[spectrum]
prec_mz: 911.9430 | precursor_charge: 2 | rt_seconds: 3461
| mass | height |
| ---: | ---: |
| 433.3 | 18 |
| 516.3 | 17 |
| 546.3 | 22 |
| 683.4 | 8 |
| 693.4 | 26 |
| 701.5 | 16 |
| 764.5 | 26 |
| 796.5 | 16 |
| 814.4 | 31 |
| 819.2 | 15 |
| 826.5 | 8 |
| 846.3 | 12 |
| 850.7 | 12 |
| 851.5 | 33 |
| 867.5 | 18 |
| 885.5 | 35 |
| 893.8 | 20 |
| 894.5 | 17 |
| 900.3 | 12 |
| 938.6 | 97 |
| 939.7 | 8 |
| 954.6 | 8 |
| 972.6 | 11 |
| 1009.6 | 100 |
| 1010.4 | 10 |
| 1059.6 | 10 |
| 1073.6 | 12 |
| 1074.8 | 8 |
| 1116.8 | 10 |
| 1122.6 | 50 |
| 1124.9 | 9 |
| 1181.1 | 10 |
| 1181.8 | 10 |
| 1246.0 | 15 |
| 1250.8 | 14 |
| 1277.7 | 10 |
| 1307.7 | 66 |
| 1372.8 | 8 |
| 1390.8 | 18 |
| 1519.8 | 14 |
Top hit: GETDIGQLASSAFLEER
P(correct): 99%
Mods: none; Theoretical neutral mass: 1821.8745 Da; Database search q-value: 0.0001
Peak assignments: {"433.3": "y3+", "516.3": "b5+", "546.3": "y4+", "683.4": "b7-H2O+", "693.4": "y5+", "701.5": "b7+", "764.5": "y6+", "796.5": "b8-H2O+", "814.4": "b8+", "819.2": "y15++", "851.5": "y7+", "867.5": "b9-H2O+", "885.5": "b9+", "938.6": "y8+", "939.7": "y8+ isotope", "972.6": "b10+", "1009.6": "y9+", "1010.4": "y9+ isotope", "1059.6": "b11+", "1122.6": "y10+", "1250.8": "y11+", "1277.7": "b13+", "1307.7": "y12+", "1372.8": "b14-H2O+", "1390.8": "b14+", "1519.8": "b15+"}

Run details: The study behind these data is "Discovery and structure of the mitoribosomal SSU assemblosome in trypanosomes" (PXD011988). Sample: Trypanosoma brucei brucei TREU927. The digestion used trypsin. Instrument of acquisition: LTQ Orbitrap Elite. Fragment tolerance: 0.5 m/z.